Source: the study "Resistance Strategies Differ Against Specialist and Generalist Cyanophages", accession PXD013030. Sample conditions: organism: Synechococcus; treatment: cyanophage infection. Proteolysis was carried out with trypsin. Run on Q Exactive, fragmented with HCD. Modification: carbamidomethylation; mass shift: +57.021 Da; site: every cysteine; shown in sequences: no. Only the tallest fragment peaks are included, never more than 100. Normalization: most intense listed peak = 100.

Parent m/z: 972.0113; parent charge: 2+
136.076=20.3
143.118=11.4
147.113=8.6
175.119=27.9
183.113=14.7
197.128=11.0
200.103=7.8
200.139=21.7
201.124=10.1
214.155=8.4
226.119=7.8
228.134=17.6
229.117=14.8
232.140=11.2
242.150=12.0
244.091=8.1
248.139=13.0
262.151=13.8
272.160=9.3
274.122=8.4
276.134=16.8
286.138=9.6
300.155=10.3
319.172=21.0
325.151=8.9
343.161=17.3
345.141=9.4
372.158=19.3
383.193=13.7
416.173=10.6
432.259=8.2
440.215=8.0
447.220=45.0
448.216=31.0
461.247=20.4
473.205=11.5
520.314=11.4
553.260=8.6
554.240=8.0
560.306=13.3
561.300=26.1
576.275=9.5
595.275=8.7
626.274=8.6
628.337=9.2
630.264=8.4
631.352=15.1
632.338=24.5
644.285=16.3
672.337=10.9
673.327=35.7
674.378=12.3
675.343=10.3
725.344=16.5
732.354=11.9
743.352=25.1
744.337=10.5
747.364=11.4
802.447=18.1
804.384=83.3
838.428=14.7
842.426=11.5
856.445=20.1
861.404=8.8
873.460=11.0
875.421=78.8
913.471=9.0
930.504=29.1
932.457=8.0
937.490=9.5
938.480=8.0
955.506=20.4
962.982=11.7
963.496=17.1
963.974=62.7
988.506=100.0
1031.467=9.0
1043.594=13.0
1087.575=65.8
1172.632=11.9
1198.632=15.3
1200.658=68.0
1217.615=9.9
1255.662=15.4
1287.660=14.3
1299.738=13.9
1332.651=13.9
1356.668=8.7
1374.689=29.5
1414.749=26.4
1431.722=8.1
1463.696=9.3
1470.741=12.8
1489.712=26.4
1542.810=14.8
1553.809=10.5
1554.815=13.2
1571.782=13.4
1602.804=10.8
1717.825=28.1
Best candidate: LDATGADVLVLAGDAEAVSR 0.99
Molecular formula: C82H139N23O31
Theoretical neutral mass: 1942.0007 Da
Share of listed intensity explained: 46%
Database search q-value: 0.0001
Neutral mass: 1942.008 Da
Residues whose order the peaks leave open: L1-D2, G5-A6, A17-V18
Interpreted peaks:
175.119,y(1)+
262.151,y(2)+
432.259,y(4)+
561.300,y(5)+
632.338,y(6)+
747.364,y(7)+
804.384,y(8)+
875.421,y(9)+
988.506,y(10)+
1087.575,y(11)+
1200.658,y(12)+
1299.738,y(13)+
1414.749,y(14)+
1542.810,y(16)+
229.117,b(2)+
300.155,b(3)+
644.285,b(7)+
743.352,b(8)+
856.445,b(9)+
955.506,b(10)+
383.193,b(4)-H2O+
440.215,b(5)-H2O+
626.274,b(7)-H2O+
725.344,b(8)-H2O+
838.428,b(9)-H2O+
937.490,b(10)-H2O+
201.124,a(2)+
272.160,a(3)+
963.496,parent-NH3++
242.150,int LAG
244.091,int GAD
286.138,int ADV
343.161,int GADV
345.141,int DATG